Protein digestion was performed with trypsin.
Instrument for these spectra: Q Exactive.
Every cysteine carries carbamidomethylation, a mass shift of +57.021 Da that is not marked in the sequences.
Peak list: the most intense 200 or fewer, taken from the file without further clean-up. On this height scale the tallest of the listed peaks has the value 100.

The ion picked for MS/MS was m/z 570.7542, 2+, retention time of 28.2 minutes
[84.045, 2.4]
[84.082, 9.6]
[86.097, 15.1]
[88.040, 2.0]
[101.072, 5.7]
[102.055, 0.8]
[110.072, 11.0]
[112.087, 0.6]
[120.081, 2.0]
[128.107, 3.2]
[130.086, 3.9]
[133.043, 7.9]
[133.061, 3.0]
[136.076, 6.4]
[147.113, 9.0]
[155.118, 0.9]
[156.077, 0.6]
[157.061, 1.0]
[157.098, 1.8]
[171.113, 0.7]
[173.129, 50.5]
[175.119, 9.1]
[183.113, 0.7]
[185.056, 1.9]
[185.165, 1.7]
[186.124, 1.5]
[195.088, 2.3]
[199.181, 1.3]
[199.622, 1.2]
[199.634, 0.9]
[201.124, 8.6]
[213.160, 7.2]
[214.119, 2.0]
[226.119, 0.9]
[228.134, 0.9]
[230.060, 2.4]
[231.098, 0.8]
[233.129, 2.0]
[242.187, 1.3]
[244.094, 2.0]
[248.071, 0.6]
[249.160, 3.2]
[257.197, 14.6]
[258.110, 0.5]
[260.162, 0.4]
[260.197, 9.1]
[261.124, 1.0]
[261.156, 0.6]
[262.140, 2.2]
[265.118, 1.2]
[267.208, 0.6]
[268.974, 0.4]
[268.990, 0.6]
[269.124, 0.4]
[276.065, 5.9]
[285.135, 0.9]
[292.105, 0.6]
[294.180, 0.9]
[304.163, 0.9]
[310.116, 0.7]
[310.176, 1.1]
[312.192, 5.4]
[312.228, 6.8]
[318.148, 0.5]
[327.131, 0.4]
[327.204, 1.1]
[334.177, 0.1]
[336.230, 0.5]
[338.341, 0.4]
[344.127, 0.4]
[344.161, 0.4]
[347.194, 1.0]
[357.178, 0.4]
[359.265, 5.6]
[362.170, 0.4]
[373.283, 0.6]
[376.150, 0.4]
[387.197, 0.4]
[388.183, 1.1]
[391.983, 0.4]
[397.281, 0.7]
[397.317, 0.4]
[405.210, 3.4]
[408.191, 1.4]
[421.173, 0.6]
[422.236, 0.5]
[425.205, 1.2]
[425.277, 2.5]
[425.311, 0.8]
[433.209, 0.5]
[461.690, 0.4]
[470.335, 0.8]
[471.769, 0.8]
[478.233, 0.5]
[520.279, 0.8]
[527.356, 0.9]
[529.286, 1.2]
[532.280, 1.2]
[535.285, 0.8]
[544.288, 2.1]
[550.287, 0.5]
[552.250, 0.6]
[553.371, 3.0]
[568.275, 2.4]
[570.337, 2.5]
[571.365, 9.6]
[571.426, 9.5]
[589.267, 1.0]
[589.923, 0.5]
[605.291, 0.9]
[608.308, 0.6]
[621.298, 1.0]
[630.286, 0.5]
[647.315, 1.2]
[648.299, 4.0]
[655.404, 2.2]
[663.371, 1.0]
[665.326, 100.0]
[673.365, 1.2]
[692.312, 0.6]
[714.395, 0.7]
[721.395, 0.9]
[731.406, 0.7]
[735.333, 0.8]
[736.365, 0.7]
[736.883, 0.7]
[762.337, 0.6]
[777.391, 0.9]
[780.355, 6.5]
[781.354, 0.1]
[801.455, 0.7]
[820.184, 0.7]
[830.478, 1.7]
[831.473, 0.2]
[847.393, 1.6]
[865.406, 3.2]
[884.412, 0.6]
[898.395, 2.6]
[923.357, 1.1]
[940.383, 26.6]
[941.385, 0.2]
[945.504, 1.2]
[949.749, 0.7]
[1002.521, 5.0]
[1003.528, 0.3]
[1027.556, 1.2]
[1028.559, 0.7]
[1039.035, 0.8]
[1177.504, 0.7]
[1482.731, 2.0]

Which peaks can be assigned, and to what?
665.326 = y(5), 173.129 = a(2), 940.383 = y(7), 175.119 = y(1), 201.124 = b(2), 133.043 = immonium C(cam), 780.355 = y(6), 136.076 = immonium Y, 276.065 = int CD, 648.299 = y(5)-NH3, 405.210 = y(3), 84.045 = immonium E-H2O, 568.275 = y(4), 88.040 = immonium D, 233.129 = int PY-CO, 647.315 = y(5)-H2O, 265.118 = int YT, 923.357 = y(7)-NH3, 388.183 = y(3)-NH3, 261.124 = int PY, 304.163 = y(2), 231.098 = int TE, 102.055 = immonium E, 183.113 = b(2)-H2O, 248.071 = int CD-CO, 762.337 = y(6)-H2O, 112.087 = immonium R-NH3, 461.690 = y(7)-H2O^2, 344.161 = int PYT-H2O, 376.150 = int DPY, 387.197 = y(3)-H2O, 362.170 = int PYT, 941.385 = y(7) iso1, 781.354 = y(6) iso1

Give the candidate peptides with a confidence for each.
1. TVCDPYTER (almost certain, 99%)

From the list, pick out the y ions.
y1, y2, y3, y4, y5, y6 and y7.

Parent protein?
Glutamate racemase (murI, A0A0B7GWP5, Treponema phagedenis), residues 124 to 132.